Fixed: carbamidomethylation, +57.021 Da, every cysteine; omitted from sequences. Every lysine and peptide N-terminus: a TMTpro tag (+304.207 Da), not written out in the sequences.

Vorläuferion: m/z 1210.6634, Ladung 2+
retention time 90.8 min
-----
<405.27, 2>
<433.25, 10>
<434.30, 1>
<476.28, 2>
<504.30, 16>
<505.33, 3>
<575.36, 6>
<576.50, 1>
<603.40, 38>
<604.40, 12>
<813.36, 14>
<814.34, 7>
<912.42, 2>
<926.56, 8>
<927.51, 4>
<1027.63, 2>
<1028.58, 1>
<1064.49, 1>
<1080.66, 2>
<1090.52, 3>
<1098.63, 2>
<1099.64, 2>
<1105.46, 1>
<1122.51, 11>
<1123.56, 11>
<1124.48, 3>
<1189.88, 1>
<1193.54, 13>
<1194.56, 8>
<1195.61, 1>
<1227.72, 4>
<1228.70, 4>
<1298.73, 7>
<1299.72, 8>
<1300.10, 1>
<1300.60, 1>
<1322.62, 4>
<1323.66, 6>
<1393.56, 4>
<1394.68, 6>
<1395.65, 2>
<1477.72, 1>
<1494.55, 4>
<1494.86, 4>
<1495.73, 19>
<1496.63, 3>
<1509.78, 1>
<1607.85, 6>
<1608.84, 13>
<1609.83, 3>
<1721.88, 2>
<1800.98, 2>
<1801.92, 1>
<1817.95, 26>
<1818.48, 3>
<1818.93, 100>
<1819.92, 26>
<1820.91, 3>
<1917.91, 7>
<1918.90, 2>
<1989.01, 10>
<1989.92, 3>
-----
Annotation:
y7: 813.36
y8 +V: 912.42
y10 +PL: 1122.51
y11 +A: 1193.54
y12 +E: 1322.62
y13 +A: 1393.56
y14 +T: 1494.86
y17 +PLI: 1817.95
b1 +Q: 433.25
b2 +A: 504.30
b3 +V: 603.40
b6 +PLI: 926.56
b7 +T: 1027.63
b8 +A: 1098.63
b9 +E: 1227.72
b10 +A: 1298.73
y14-NH3: 1477.72
y17-NH3: 1800.98
b8-H2O: 1080.66
a1: 405.27
a2: 476.28
a3: 575.36
b1 13C: 434.30
b2 13C: 505.33
b3 13C: 604.40
y7 13C: 814.34
b6 13C: 927.51
b7 13C: 1028.58
y11 13C: 1194.56
y17-NH3 13C: 1801.92
Peptide: QAVPLITAEAPLVGTGMEYR
Match probability: 0.99
Runners-up: none found
PTMs: only the fixed ones; Calculated monoisotopic mass: 2419.3106 Da; Matched intensity: 46%; Organism: Streptomyces formicae

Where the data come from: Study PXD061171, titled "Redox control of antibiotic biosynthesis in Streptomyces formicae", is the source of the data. The biological source of the sample is Streptomyces formicae. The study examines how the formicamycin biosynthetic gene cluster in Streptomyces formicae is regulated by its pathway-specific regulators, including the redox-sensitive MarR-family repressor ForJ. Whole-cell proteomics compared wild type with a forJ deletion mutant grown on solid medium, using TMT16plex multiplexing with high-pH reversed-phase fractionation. Sample details: material: whole-cell biomass; medium: SFM agar; time: 5 days growth. Digestion was done with trypsin. Acquired on Orbitrap Eclipse with CID. The fragment scans are low resolution (about ±0.5 m/z).